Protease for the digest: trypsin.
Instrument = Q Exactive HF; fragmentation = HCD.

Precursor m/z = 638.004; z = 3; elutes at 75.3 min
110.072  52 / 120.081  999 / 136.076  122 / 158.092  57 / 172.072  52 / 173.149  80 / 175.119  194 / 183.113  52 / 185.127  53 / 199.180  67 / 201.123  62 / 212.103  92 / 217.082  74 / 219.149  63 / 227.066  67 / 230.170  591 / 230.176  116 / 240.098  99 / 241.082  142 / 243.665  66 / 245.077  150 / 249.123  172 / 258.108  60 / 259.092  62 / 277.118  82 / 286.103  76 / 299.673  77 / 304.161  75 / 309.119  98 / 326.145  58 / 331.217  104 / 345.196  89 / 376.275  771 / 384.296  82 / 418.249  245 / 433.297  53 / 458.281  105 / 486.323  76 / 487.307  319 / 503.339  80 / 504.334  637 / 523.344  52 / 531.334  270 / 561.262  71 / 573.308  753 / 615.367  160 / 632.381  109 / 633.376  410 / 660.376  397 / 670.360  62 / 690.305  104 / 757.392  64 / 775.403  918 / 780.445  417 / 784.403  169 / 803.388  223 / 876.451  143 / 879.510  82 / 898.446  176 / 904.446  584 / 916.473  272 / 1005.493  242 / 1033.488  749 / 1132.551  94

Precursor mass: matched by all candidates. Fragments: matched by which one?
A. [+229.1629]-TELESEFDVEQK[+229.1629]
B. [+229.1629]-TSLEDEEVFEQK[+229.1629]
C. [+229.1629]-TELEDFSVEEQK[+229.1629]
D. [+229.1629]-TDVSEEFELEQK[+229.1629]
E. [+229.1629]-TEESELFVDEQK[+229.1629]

Choice B, [+229.1629]-TSLEDEEVFEQK[+229.1629]. Matches (b and y ions) = 4 for A, 13 for B, 4 for C, 4 for D and 4 for E.

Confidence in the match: near certain, 99%
Identified fragments: 120.081 [imm(F)] | 775.403 [b5] | 376.275 [y1] | 1033.488 [b7] | 504.334 [y2] | 230.170 [intact tag] | 904.446 [b6] | 780.445 [y4] | 633.376 [y3] | 660.376 [b4] | 487.307 [y2-NH3] | 531.334 [b3] | 418.249 [b2] | 1005.493 [a7] | 249.123 [int(FE-CO)] | 615.367 [y3-H2O] | 245.077 [int(ED)] | 876.451 [a6] | 241.082 [int(EE-H2O)] | 632.381 [a4] | 331.217 [b1] | 240.098 [int(EQ-H2O)] | 1132.551 [b8] | 277.118 [int(FE)] | 879.510 [y5] | 503.339 [a3] | 486.323 [y2-H2O] | 217.082 [int(ED-CO)] | 227.066 [int(ED-H2O)] | 757.392 [b5-H2O] | 201.123 [int(SL)] | 259.092 [int(EE)] | 258.108 [int(EQ)] | 183.113 [int(SL-H2O)]